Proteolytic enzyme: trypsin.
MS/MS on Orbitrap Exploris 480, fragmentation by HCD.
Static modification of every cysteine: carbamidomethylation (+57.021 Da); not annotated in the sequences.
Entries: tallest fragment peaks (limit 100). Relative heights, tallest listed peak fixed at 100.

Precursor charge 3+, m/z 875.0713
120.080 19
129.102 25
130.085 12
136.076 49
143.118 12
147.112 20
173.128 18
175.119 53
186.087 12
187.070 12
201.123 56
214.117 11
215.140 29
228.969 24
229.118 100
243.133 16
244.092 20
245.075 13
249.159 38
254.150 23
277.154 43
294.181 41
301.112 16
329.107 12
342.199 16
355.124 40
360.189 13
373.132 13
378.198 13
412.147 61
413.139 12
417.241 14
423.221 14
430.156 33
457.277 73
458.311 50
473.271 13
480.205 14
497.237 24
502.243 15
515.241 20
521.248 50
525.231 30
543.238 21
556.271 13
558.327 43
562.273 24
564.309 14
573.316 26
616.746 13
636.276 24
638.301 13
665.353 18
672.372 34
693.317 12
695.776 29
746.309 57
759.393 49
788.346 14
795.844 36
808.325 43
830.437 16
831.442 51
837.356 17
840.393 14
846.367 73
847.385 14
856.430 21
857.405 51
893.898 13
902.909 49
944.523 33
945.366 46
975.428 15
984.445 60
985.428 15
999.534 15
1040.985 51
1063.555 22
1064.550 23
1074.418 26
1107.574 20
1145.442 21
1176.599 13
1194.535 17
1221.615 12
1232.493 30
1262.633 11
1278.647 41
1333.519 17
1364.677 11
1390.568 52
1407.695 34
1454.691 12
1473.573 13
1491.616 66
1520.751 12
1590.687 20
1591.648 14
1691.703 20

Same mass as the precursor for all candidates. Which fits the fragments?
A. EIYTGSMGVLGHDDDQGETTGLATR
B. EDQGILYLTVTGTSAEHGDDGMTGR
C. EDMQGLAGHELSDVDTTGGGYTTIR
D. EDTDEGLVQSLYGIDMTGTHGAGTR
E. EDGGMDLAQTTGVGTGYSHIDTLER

Best fit: B

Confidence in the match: 0.99
What each peak is:
846.367 → y17^2+
1491.616 → y15
412.147 → b4-H2O
984.445 → y19^2+
746.309 → y15^2+
201.123 → int TV
175.119 → y1
1390.568 → y14
1040.985 → y20^2+
521.248 → y5
136.076 → Y immonium
902.909 → y18^2+
945.366 → y9
808.325 → y8
277.154 → int LY
355.124 → b3-H2O
249.159 → int LY-CO
795.844 → y16^2+
430.156 → b4
525.231 → b5-H2O
1232.493 → y12
215.140 → int LT
695.776 → y14^2+
1074.418 → y10
636.276 → y6
543.238 → b5
1145.442 → y11
1590.687 → y16
515.241 → a5
244.092 → int DQ
1691.703 → y17
173.128 → int TV-CO
837.356 → y17-H2O^2+
1333.519 → y13
301.112 → int DQG
975.428 → y19-H2O^2+
1473.573 → y15-H2O
373.132 → b3
616.746 → y12^2+
245.075 → b2
893.898 → y18-H2O^2+
186.087 → int QG